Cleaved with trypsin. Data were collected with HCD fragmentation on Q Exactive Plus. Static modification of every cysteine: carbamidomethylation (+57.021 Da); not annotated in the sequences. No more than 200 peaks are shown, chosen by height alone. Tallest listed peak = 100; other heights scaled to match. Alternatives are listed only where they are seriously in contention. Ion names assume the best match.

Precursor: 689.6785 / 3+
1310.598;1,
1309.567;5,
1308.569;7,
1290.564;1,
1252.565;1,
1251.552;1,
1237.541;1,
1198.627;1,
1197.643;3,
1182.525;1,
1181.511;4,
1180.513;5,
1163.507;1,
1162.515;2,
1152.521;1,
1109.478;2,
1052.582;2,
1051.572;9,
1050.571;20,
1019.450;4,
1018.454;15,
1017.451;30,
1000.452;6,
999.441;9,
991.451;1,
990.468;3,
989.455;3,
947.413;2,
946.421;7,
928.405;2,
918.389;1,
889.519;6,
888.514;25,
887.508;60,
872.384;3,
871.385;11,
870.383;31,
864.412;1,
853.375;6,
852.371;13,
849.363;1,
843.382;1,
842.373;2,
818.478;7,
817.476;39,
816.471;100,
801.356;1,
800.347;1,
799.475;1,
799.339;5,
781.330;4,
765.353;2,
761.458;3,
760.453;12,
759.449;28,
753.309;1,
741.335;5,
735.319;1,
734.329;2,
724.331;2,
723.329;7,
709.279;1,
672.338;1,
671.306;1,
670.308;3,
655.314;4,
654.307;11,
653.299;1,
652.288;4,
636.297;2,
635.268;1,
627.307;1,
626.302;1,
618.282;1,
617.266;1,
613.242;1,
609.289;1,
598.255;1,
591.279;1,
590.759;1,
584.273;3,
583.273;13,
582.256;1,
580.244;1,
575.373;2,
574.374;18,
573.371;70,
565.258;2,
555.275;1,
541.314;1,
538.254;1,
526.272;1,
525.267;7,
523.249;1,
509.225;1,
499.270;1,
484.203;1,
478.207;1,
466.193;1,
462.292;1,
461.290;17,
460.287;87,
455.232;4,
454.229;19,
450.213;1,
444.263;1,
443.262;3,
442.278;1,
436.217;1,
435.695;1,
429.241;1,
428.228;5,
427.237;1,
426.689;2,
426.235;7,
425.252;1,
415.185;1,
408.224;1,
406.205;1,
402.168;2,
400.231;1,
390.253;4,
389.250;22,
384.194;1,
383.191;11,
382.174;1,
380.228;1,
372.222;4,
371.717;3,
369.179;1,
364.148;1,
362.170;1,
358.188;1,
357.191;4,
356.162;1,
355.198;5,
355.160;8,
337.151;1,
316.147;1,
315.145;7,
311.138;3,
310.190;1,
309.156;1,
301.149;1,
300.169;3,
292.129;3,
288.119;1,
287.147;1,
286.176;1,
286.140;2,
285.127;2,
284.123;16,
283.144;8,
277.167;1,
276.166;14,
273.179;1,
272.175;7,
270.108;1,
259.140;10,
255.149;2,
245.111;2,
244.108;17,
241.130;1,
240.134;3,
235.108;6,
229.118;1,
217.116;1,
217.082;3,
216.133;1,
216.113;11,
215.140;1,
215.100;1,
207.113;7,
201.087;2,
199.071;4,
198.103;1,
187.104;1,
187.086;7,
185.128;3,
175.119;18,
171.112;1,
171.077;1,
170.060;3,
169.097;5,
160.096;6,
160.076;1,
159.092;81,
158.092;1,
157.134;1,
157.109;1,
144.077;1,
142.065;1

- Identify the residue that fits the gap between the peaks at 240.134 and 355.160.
  Subtraction gives 115.026, which matches the residue mass of aspartate (D) (115.027).

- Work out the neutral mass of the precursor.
  The value is 2066.014 Da, the product of (m/z − 1.00728) and 3.

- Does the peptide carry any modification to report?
  No, there is none to report.

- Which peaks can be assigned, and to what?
  157.109 [y1-H2O+]; 157.134 [IA-CO internal]; 158.092 [y1-NH3+]; 159.092 [imm(W)]; 160.096 [imm(W) M+1]; 169.097 [b2+]; 171.112 [VA internal]; 175.119 [y1+]; 185.128 [IA internal]; 199.071 [ES-H2O internal]; 201.087 [AE internal]; 207.113 [YA-CO internal]; 215.100 [DV internal]; 215.140 [LT internal]; 216.113 [GW-CO internal]; 217.082 [ES internal]; 217.116 [GW-CO internal M+1]; 235.108 [YA internal]; 240.134 [b3+]; 244.108 [GW internal]; 245.111 [GW internal M+1]; 259.140 [y2-NH3+]; 270.108 [AES-H2O internal]; 272.175 [WI-CO internal]; 273.179 [WI-CO internal M+1]; 276.166 [y2+]; 277.167 [y2+ M+1]; 283.144 [FY-CO internal]; 284.123 [PAD internal]; 285.127 [PAD internal M+1]; 286.140 [ADV internal]; 286.176 [ALT internal]; 288.119 [AES internal]; 292.129 [YAG internal]; 300.169 [WI internal]; 311.138 [FY internal]; 315.145 [AGW internal]; 316.147 [AGW internal M+1]; 337.151 [b4-H2O+]; 355.160 [b4+]; 356.162 [b4+ M+1]; 357.191 [GWI internal]; 364.148 [SEF internal]; 371.717 [y6-NH3++]; 372.222 [y3-NH3+]; 380.228 [y6++]; 382.174 [FYA internal]; 383.191 [PADV internal]; 384.194 [PADV internal M+1]; 389.250 [y3+]; 390.253 [y3+ M+1]; 426.235 [a5+]; 427.237 [a5+ M+1]; 428.228 [AGWI internal]; 436.217 [b5-H2O+]; 442.278 [y4-H2O+]; 443.262 [y4-NH3+]; 444.263 [y4-NH3+ M+1]; 454.229 [b5+]; 455.232 [b5+ M+1]; 460.287 [y4+]; 461.290 [y4+ M+1]; 462.292 [y4+ M+2]; 478.207 [YAGW internal]; 525.267 [b6+]; 526.272 [b6+ M+1]; 573.371 [y5+]; 574.374 [y5+ M+1]; 575.373 [y5+ M+2]; 583.273 [PADVAE internal]; 584.273 [PADVAE internal M+1]; 636.297 [b7-H2O+]; 654.307 [b7+]; 655.314 [b7+ M+1]; 723.329 [b8-H2O+]; 724.331 [b8-H2O+ M+1]; 741.335 [b8+]; 759.449 [y6+]; 760.453 [y6+ M+1]; 761.458 [y6+ M+2]; 816.471 [y7+]; 817.476 [y7+ M+1]; 818.478 [y7+ M+2]; 852.371 [b9-H2O+]; 853.375 [b9-H2O+ M+1]; 870.383 [b9+]; 871.385 [b9+ M+1]; 872.384 [b9+ M+2]; 887.508 [y8+]; 888.514 [y8+ M+1]; 889.519 [y8+ M+2]; 989.455 [a10+]; 999.441 [b10-H2O+]; 1000.452 [b10-H2O+ M+1]; 1017.451 [b10+]; 1018.454 [b10+ M+1]; 1019.450 [b10+ M+2]; 1050.571 [y9+]; 1051.572 [y9+ M+1]; 1052.582 [y9+ M+2]; 1152.521 [a11+]; 1180.513 [b11+]; 1181.511 [b11+ M+1]; 1182.525 [b11+ M+2]; 1197.643 [y10+]; 1251.552 [b12+]; 1252.565 [b12+ M+1]; 1290.564 [b13-H2O+]; 1308.569 [b13+]; 1309.567 [b13+ M+1]

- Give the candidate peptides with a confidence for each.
  APADVAESEFYAGWIALTR
Certainty: high

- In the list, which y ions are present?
  y1, y2, y3, y4, y5, y6, y7, y8, y9 and y10.

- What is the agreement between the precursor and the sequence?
  m/z calculated: 689.6776. Resulting error: +1.3 ppm.

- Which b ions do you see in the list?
  b2, b3, b4, b5, b6, b7, b8, b9, b10, b11, b12 and b13.

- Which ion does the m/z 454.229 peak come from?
  The annotation at m/z 454.229 is b5+, which stands for the first 5 residues (APADV), charge 1+.